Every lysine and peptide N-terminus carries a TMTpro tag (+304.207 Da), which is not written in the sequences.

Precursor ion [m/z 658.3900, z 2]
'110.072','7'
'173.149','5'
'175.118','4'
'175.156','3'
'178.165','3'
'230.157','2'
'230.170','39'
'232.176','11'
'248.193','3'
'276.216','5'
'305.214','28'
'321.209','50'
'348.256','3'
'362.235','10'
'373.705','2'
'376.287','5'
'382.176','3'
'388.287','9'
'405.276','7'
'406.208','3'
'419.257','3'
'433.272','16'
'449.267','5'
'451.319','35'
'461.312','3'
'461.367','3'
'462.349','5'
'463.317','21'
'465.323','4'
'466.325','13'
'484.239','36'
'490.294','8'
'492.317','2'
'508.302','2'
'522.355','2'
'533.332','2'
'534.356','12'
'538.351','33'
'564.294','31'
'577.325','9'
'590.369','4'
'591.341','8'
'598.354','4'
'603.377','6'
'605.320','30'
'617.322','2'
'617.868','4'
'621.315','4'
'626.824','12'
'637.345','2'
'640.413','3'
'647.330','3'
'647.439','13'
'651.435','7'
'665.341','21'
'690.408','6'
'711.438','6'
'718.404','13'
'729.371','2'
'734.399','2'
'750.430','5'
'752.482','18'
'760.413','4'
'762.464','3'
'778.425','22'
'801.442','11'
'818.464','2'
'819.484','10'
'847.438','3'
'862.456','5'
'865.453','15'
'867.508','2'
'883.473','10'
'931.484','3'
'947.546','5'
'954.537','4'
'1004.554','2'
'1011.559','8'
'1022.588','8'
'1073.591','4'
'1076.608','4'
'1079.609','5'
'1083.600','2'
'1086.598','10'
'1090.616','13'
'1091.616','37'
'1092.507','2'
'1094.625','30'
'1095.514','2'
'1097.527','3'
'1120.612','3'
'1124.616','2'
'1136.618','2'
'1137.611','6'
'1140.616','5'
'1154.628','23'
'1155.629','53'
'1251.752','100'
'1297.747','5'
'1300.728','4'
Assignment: GSDTISK 99%
PTMs: only the fixed ones
Bonds covered: 6 of 6
Protein match: Endothelial cell-selective adhesion molecule (Esam, Q925F2)
Location: 303-309
Fragment ions:
intact tag	305.214
b(1)	362.235
b(2)	449.267
y(1)	451.319
y(2)	538.351
b(3)	564.294
a(4)	637.345
b(4)-H2O	647.330
y(3)	651.435
b(4)	665.341
a(5)	750.430
y(4)	752.482
b(5)-H2O	760.413
b(5)	778.425
b(6)-H2O	847.438
b(6)	865.453
y(5)	867.508
y(6)	954.537

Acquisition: The sample was prepared from Mus musculus. The digestion used trypsin. Acquisition instrument: Orbitrap Fusion Lumos.